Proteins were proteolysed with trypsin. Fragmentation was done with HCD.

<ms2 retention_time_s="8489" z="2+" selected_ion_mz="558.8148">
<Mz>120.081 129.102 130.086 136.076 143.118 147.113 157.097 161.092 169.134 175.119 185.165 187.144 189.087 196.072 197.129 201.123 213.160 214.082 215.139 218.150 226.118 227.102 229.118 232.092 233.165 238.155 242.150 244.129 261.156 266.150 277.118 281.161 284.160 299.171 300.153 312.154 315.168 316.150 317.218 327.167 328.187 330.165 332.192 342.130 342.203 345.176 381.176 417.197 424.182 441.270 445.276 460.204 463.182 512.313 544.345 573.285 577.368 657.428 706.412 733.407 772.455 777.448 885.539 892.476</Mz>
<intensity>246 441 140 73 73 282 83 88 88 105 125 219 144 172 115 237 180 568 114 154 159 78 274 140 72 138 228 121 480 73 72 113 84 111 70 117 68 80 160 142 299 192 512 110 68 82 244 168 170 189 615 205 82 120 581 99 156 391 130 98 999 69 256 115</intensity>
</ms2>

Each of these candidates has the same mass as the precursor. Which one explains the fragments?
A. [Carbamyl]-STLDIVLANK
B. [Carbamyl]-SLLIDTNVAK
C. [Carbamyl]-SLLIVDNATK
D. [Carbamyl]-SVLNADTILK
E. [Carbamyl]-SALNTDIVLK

Option A: [Carbamyl]-STLDIVLANK. Series b and y, matched ions: 12 for A, 4 for B, 2 for C, 1 for D and 2 for E.

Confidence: 99%
Peak assignments: {"y7+": 772.455, "y4+": 445.276, "y5+": 544.345, "b2-H2O+": 214.082, "y3+": 332.192, "y2+": 261.156, "y1-H2O+": 129.102, "y6+": 657.428, "int DIV": 328.187, "y1+": 147.113, "int LD": 229.118, "y8+": 885.539, "int LD-CO": 201.123, "int TL-CO": 187.144, "b4+": 460.204, "int TLD": 330.165, "int LDIV": 441.270, "int IV": 213.160, "b3-H2O+": 327.167, "b2+": 232.092, "y1-NH3+": 130.086, "int IV-CO": 185.165, "y2-NH3+": 244.129, "int TLD-H2O": 312.154, "int TL-H2O": 197.129, "int TL": 215.139, "int LAN": 299.171, "b5+": 573.285, "b3+": 345.176, "y3-NH3+": 315.168, "int LDI": 342.203}